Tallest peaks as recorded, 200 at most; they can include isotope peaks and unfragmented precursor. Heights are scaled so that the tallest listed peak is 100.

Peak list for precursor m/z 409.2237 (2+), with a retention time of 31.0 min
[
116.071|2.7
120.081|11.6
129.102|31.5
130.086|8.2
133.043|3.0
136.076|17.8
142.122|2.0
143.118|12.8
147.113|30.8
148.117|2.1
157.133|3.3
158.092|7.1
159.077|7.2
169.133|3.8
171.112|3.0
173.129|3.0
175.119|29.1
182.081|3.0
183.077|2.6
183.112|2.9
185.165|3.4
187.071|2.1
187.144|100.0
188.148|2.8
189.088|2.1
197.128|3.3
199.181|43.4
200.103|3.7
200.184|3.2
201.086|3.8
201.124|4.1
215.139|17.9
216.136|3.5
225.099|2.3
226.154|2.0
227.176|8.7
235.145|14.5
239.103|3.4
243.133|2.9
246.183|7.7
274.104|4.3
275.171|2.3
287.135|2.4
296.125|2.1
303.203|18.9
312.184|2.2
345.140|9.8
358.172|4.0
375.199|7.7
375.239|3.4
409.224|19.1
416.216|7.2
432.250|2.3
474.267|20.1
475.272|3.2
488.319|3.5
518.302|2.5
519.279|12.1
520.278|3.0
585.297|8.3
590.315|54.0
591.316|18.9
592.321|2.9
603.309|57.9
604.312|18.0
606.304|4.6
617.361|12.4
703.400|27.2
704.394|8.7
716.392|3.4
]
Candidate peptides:
1. TLEVAER [0.99]
Mods: none | Theoretical neutral mass: 816.4341 Da | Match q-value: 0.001
Explained peaks: y1-NH3 (158.092) | y1 (175.119) | a2 (187.144) | a2 M+1 (188.148) | b2-H2O (197.128) | b2 (215.139) | y2-NH3 (287.135) | y3-NH3 (358.172) | y3 (375.199) | precursor(2+) (409.224) | y4 (474.267) | y4 M+1 (475.272) | y5-H2O (585.297) | y5 (603.309) | y5 M+1 (604.312) | y6 (716.392)
Probably co-isolated: ILASEGVK, 2+, precursor 408.74. Ions: y1 (147.113) | b2 (227.176) | y2 (246.183) | y3 (303.203) | y5 (519.279) | y6 (590.315) | y7 (703.400)

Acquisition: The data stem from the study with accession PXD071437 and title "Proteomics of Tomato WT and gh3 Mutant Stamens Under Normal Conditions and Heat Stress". The analysed material came from Solanum lycopersicum. The sample: strain: Micro-Tom; material: stamens from 10 mm floral buds. The protease used was trypsin. Acquisition was done on Q Exactive.